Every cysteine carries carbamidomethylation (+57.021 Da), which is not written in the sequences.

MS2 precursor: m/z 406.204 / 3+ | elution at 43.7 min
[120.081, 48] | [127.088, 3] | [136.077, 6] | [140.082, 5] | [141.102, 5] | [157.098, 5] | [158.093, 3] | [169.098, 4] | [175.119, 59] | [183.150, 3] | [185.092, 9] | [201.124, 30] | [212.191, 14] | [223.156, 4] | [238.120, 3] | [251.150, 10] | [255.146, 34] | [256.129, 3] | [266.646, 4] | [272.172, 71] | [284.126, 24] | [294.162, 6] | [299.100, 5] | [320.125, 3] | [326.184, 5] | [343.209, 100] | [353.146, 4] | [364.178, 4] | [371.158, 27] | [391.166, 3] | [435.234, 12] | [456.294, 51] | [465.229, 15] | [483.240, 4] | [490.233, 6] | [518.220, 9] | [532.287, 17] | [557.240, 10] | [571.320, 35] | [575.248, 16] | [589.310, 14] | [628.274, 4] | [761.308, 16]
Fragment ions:
* 120.081 = imm. F
* 141.102 = PA-CO internal
* 157.098 = a2
* 158.093 = y1-NH3
* 169.098 = PA internal
* 175.119 = y1
* 185.092 = b2
* 238.120 = b3-H2O
* 255.146 = y2-NH3
* 256.129 = b3
* 272.172 = y2
* 284.126 = PAD internal
* 320.125 = DFG internal
* 326.184 = y3-NH3
* 343.209 = y3
* 353.146 = b4-H2O
* 371.158 = b4
* 456.294 = y4
* 490.233 = a5
* 518.220 = b5
* 557.240 = b6-H2O
* 571.320 = y5
* 575.248 = b6
* 628.274 = b7-H2O
* 761.308 = b8
Leading candidate: SPADFGADIAPR
Conf.: 99%
Elemental formula: C53H81N15O18 | Explained intensity: 78% | Backbone bonds with an ion: 10 of 11 | Protein match: Electron transfer flavoprotein subunit beta (etfB, Q57AT3) | Protein positions: 203-214 | Residues the ladder does not order: S1-P2
Further peaks fit a co-eluting peptide: HLMTFGPYPR (3+, m/z 406.88): b2 251.150, y3 435.234, b4 483.240, y4 532.287, y5 589.310

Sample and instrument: Material from Brucella abortus was analysed. Conditions of this sample: strain: 104-M; material: cells. Proteolysis was carried out with trypsin. Instrument for these spectra: Q Exactive.